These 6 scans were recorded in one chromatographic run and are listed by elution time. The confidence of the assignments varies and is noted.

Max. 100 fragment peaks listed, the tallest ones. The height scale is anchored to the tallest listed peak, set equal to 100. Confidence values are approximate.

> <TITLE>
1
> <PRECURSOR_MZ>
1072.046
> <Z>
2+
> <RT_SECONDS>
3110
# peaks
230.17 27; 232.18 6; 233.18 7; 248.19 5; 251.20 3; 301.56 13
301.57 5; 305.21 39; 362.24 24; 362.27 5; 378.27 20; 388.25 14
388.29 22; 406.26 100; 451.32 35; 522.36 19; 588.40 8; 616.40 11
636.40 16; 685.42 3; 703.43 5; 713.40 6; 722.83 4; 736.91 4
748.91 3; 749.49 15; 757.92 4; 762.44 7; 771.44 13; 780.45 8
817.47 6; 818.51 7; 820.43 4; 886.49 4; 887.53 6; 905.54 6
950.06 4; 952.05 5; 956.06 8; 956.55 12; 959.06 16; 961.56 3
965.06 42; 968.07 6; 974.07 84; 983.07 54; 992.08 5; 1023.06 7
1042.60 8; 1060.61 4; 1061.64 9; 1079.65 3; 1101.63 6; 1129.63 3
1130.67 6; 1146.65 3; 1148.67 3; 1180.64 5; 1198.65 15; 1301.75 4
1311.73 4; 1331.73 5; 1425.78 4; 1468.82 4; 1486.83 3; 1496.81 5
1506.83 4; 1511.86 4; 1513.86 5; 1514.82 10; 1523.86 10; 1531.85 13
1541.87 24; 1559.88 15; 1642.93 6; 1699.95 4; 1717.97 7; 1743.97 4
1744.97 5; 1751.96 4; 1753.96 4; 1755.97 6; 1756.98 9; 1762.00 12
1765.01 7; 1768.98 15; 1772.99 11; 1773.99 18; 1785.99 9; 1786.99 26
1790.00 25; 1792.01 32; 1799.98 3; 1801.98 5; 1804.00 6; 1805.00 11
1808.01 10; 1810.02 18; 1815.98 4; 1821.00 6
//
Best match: (tmtpro)-TPLSNS(ph)RSS(ph)LNAK(tmtpro)
How sure: 85%
Close rivals: (tmtpro)-TPLSNSRS(ph)S(ph)LNAK(tmtpro) 10%
The site of the modification is ambiguous.
Calculated monoisotopic mass: 2142.0732 Da
Order not fixed by the main ion series: P2-L3, S6-S9
Peaks accounted for (top candidate): 305.21 intact tag | 378.27 a(1) | 406.26 b(1) | 451.32 y(1) | 522.36 y(2) | 588.40 a(3) | 616.40 b(3) | 636.40 y(3) | 685.42 b(4)-H2O | 703.43 b(4) | 749.49 y(4) | 817.47 b(5) | 818.51 y(5)-H3PO4 | 820.43 y(12)-H3PO4++ | 886.49 b(6)-H3PO4 | 905.54 y(6)-H3PO4 | 1023.06 parent-H3PO4++ | 1042.60 b(7)-H3PO4 | 1061.64 y(7)-H3PO4 | 1129.63 b(8)-H3PO4

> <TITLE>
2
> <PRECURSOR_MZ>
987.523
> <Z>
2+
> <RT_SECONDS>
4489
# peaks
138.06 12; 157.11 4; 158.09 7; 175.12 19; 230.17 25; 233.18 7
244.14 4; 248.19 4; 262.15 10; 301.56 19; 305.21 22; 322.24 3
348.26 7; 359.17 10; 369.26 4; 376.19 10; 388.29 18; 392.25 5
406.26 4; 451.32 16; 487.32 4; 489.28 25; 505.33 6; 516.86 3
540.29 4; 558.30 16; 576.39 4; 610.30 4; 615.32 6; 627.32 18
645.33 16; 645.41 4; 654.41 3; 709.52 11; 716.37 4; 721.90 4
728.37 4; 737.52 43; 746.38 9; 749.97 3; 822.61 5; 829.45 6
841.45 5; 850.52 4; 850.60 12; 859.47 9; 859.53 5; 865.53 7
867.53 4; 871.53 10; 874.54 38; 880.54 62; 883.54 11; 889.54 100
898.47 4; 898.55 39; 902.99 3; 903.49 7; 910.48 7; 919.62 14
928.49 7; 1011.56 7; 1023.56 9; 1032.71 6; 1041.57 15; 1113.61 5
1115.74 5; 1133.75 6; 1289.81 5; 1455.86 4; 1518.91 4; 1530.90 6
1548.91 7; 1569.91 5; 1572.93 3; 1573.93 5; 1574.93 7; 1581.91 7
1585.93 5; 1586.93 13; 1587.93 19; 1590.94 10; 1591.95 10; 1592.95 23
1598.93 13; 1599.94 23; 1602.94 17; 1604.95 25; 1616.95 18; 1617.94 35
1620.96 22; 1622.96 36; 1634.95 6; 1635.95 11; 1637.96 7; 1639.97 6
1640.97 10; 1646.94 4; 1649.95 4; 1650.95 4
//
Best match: (tmtpro)-K(tmtpro)LS(ph)LTSS(ph)LNSR
How sure: 95%
Calculated monoisotopic mass: 1973.0245 Da
Order not fixed by the main ion series: S3-S7
Peaks accounted for: 157.11 y(1)-H2O | 158.09 y(1)-NH3 | 175.12 y(1) | 244.14 y(2)-H2O | 262.15 y(2) | 305.21 intact tag | 359.17 y(3)-NH3 | 376.19 y(3) | 489.28 y(4) | 558.30 y(5)-H3PO4 | 645.33 y(6)-H3PO4 | 709.52 a(1) | 737.52 b(1) | 746.38 y(7)-H3PO4 | 822.61 a(2) | 850.60 b(2) | 859.47 y(8)-H3PO4 | 919.62 b(3)-H3PO4 | 1032.71 b(4)-H3PO4 | 1133.75 b(5)-H3PO4

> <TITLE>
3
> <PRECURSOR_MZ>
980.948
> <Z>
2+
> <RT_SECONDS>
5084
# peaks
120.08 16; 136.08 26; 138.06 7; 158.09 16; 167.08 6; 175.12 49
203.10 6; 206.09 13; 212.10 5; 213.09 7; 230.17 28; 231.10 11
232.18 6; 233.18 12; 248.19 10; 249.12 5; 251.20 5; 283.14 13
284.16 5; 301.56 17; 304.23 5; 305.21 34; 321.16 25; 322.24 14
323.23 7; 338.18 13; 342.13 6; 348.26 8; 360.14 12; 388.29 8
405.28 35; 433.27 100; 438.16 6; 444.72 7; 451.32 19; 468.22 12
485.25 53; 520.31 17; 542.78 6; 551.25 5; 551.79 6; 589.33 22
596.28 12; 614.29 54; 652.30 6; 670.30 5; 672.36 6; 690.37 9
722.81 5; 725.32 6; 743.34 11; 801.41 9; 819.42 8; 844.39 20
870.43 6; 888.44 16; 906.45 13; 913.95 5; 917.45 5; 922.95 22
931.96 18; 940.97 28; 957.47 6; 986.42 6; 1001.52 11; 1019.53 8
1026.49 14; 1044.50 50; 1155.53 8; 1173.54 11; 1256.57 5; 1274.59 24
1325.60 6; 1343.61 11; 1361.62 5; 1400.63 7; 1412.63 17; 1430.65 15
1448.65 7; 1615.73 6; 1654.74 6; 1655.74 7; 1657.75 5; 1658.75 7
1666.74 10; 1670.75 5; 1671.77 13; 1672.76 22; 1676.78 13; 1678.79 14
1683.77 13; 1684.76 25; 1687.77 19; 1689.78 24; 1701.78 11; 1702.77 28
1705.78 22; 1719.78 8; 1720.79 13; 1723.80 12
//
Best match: (tmtpro)-QSS(ph)TESITEEFYR
How sure: 90%
Calculated monoisotopic mass: 1959.8788 Da
Order not fixed by the main ion series: none
Peaks accounted for: 120.08 immonium F | 136.08 immonium Y | 158.09 y(1)-NH3 | 175.12 y(1) | 203.10 int. TE-CO | 213.09 int. TE-H2O | 231.10 int. TE | 305.21 intact tag | 321.16 y(2)-NH3 | 338.18 y(2) | 342.13 int. TEE-H2O | 360.14 int. TEE | 405.28 a(1) | 433.27 b(1) | 468.22 y(3)-NH3 | 485.25 y(3) | 520.31 b(2) | 589.33 b(3)-H3PO4 | 596.28 y(4)-H2O | 614.29 y(4) | 690.37 b(4)-H3PO4 | 725.32 y(5)-H2O | 743.34 y(5) | 819.42 b(5)-H3PO4 | 844.39 y(6) | 906.45 b(6)-H3PO4 | 931.96 parent-H3PO4++ | 957.47 y(7) | 986.42 b(6)-H2O | 1019.53 b(7)-H3PO4 | 1026.49 y(8)-H2O | 1044.50 y(8) | 1155.53 y(9)-H2O | 1173.54 y(9) | 1256.57 y(10)-H2O | 1274.59 y(10) | 1343.61 y(11)-H3PO4 | 1430.65 y(12)-H3PO4

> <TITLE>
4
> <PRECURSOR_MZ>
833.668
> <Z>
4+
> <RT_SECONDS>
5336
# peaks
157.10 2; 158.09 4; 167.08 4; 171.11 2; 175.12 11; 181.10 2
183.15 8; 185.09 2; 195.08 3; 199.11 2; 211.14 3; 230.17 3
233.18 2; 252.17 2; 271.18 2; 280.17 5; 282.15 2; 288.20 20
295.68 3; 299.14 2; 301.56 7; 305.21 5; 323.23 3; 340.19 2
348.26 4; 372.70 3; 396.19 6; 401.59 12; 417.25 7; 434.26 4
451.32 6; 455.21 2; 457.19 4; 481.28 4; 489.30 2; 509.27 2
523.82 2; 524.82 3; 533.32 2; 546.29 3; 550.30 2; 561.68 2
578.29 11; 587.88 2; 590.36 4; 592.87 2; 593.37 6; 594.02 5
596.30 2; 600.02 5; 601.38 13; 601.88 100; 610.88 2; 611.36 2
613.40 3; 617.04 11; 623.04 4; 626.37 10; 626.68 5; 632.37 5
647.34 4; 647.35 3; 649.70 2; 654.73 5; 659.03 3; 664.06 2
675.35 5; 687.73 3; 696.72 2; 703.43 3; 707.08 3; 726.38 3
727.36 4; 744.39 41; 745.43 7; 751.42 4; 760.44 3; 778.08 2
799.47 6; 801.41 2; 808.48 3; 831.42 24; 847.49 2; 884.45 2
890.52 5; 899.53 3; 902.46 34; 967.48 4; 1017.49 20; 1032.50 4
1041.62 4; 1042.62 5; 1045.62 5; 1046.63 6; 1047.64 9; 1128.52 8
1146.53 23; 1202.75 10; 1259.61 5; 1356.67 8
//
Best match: (tmtpro)-ERPK(tmtpro)T(ph)PPSNLS(ph)PIEDASPTEELR
How sure: 95%
Calculated monoisotopic mass: 3330.6395 Da
Order not fixed by the main ion series: P3-S11
Peaks accounted for: 157.10 int. PS-CO | 158.09 y(1)-NH3 | 167.08 int. PS-H2O | 171.11 int. PT-CO | 175.12 y(1) | 181.10 int. PT-H2O | 183.15 int. PI-CO | 185.09 int. PS | 199.11 int. PT | 211.14 int. PI | 271.18 y(2)-NH3 | 282.15 int. PPS | 288.20 y(2) | 295.68 b(2)++ | 299.14 int. PSN | 305.21 intact tag | 340.19 int. PIE | 372.70 y(6)++ | 396.19 int. PPSN | 417.25 y(3) | 434.26 b(1) | 455.21 int. PIED | 457.19 int. PTEE | 509.27 int. PPSNL | 546.29 y(4) | 590.36 b(2) | 601.88 b(5)-H3PO4++ | 647.34 y(5) | 726.38 y(6)-H2O | 727.36 y(6)-NH3 | 744.39 y(6) | 799.47 b(9)-H3PO4++ | 831.42 y(7) | 884.45 y(8)-H2O | 902.46 y(8) | 967.48 y(18)-H3PO4++ | 1017.49 y(9) | 1128.52 y(10)-H2O | 1146.53 y(10) | 1202.75 b(5)-H3PO4 | 1259.61 y(11) | 1356.67 y(12)

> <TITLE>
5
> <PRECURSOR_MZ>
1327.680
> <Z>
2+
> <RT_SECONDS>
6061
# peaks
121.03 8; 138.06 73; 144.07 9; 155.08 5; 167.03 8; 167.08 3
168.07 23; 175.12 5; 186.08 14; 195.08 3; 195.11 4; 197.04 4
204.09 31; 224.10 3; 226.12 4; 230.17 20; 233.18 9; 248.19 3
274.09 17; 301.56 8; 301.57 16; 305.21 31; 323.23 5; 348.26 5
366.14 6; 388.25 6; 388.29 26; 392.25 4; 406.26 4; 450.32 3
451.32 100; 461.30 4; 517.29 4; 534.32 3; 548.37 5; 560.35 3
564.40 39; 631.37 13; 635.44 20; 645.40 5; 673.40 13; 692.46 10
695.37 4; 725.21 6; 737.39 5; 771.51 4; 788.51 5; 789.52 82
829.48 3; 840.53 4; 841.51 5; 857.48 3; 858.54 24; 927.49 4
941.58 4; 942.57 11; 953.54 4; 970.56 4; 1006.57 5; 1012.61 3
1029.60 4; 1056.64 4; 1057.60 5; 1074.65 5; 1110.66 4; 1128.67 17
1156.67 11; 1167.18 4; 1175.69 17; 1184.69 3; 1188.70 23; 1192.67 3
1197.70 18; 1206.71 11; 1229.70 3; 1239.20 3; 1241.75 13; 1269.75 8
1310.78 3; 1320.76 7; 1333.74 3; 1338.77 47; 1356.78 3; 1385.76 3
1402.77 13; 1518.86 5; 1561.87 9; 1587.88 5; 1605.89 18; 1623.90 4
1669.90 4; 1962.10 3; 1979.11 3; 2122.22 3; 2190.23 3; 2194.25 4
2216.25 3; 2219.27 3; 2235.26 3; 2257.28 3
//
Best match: (tmtpro)-M(ox)ERPSISVIS(ph)PTS(ph)PGALK(tmtpro)
How sure: 85%
Close rivals: (tmtpro)-M(ox)ERPS(ph)ISVISPTS(ph)PGALK(tmtpro) 5%; (tmtpro)-M(ox)ERPSIS(ph)VISPTS(ph)PGALK(tmtpro) 5%
The site of the modification is ambiguous.
Calculated monoisotopic mass: 2653.3449 Da
Order not fixed by the main ion series: M1-R3, P4-I9, S10-S13
Peaks accounted for (top candidate): 226.12 int. PGA | 305.21 intact tag | 451.32 y(1) | 517.29 b(2)-CH4SO | 564.40 y(2) | 635.44 y(3) | 673.40 b(3)-CH4SO | 692.46 y(4) | 737.39 b(3) | 789.52 y(5) | 857.48 b(5)-CH4SO | 858.54 y(6)-H3PO4 | 970.56 b(6)-CH4SO | 1056.64 y(8)-H3PO4 | 1057.60 b(7)-CH4SO | 1156.67 b(8)-CH4SO | 1269.75 b(9)-CH4SO | 1333.74 b(9) | 1402.77 b(10)-H3PO4

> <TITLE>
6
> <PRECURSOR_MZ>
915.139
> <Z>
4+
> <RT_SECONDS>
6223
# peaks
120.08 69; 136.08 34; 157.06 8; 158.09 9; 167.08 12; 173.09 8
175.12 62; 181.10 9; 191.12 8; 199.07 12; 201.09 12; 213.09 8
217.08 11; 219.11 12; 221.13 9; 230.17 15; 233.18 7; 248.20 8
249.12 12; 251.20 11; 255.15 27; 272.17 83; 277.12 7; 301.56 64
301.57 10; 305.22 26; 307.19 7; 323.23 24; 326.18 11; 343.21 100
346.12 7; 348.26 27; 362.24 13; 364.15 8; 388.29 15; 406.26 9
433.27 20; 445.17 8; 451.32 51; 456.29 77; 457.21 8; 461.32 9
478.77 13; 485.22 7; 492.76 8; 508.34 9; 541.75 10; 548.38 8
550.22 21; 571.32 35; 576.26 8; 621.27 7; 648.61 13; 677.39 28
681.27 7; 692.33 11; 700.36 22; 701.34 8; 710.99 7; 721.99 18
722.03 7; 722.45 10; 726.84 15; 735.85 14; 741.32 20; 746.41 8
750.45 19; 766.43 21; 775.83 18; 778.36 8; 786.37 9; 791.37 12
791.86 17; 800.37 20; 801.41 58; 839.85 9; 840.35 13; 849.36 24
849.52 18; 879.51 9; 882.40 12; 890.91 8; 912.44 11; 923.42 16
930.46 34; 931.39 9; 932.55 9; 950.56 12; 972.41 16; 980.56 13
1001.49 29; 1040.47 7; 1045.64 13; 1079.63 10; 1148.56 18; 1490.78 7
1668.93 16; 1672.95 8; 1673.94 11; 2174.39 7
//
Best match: (tmtpro)-RTDS(ph)THS(ph)SNESEYTFSSEFAETEDIAPR
How sure: 55%
Close rivals: (tmtpro)-RTDST(ph)HS(ph)SNESEYTFSSEFAETEDIAPR 25%
The site of the modification is ambiguous.
Peaks accounted for (top candidate): 120.08 immonium F | 136.08 immonium Y | 158.09 y(1)-NH3 | 173.09 int. AE-CO | 175.12 y(1) | 191.12 int. FA-CO | 199.07 int. TD-H2O | 201.09 int. AE | 217.08 int. TD | 219.11 int. FA | 221.13 int. TF-CO | 249.12 int. TF | 255.15 y(2)-NH3 | 272.17 y(2) | 277.12 int. EF | 305.22 intact tag | 326.18 y(3)-NH3 | 343.21 y(3) | 346.12 int. ESE | 364.15 int. SEF | 456.29 y(4) | 461.32 b(1) | 492.76 b(6)-H3PO4++ | 541.75 b(6)++ | 571.32 y(5) | 576.26 b(7)-H3PO4++ | 677.39 b(3) | 700.36 y(6) | 741.32 b(10)-H3PO4++ | 746.41 b(4)-H3PO4 | 791.37 y(14)-NH3++ | 791.86 y(14)-NH3++ isotope | 801.41 y(7) | 849.36 b(12)-H3PO4++ | 912.44 y(8)-H2O | 923.42 y(16)-NH3++ | 930.46 y(8) | 1001.49 y(9) | 1148.56 y(10)

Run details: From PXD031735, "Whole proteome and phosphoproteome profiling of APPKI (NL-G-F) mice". Species of origin: Mus musculus. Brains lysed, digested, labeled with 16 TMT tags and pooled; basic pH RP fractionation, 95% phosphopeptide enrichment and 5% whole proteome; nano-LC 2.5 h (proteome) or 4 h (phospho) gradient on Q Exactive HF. Recorded for this sample: material: brain. Digested with trypsin. MS2 spectra: HCD, acquired on Q Exactive HF.